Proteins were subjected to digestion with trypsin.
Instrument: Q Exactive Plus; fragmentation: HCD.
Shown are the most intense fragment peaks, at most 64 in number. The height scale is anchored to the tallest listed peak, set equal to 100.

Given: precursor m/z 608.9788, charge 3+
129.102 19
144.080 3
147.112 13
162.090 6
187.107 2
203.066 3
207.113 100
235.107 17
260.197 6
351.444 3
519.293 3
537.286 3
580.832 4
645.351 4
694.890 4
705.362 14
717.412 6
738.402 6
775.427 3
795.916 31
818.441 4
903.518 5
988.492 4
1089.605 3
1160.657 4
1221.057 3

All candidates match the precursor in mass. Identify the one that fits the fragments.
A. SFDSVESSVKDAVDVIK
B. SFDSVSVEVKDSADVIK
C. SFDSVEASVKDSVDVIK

Candidate C: SFDSVEASVKDSVDVIK. b and y ions that find a matching peak: 9 for A, 7 for B and 12 for C.

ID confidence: near certain
Labelled peaks: y1-H2O = 129.10, y1 = 147.11, int SV = 187.11, int DS = 203.07, a2 = 207.11, b2 = 235.11, y2 = 260.20, y11^2 = 580.83, y12^2 = 645.35, y13^2 = 694.89, y14^2 = 738.40, y7 = 775.43, y15^2 = 795.92, y8 = 903.52, y10 = 1089.61, y11 = 1160.66